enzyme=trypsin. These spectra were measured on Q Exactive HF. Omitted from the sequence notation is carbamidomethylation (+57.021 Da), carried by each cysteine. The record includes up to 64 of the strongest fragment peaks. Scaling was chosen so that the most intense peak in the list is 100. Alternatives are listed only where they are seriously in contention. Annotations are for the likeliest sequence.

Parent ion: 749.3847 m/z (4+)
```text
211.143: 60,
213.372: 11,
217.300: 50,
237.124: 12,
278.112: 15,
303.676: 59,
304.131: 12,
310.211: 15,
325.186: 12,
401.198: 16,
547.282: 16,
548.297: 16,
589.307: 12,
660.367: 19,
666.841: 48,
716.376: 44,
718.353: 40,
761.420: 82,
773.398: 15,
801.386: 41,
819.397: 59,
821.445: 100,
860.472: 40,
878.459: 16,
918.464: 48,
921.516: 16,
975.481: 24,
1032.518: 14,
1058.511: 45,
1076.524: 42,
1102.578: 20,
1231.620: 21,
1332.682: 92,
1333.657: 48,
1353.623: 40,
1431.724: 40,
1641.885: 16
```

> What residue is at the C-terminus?
Arginine (R).

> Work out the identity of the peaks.
mz,ion
211.14,internal PL
278.11,internal YN
310.21,internal PLV
325.19,internal NPL
401.20,b7-H2O 2+
547.28,y4
589.31,b5
660.37,y5
666.84,y11 2+
716.38,y12 2+
718.35,b6
761.42,y6
773.40,b14-H2O 2+
801.39,b7-H2O
819.40,b7
821.45,y14 2+
860.47,y7
878.46,y15 2+
918.46,b8
975.48,b9
1058.51,b10-H2O
1076.52,b10
1102.58,y9
1231.62,y10
1332.68,y11
1353.62,b12
1431.72,y12
1641.89,y14

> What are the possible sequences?
DGRFIETVGTYNPLVTENQVTLKEDR
Estimated confidence: 99%

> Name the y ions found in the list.
y4, y5, y6, y7, y9, y10, y11, y12, y14 and y15.

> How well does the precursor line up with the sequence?
The deviation from the calculated m/z of 749.3846 is +0.1 ppm.

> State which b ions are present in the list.
b5, b6, b7, b8, b9, b10 and b12.

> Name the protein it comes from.
Small ribosomal subunit protein bS16 (rpsP, Q8DUN9), residues 30 to 55.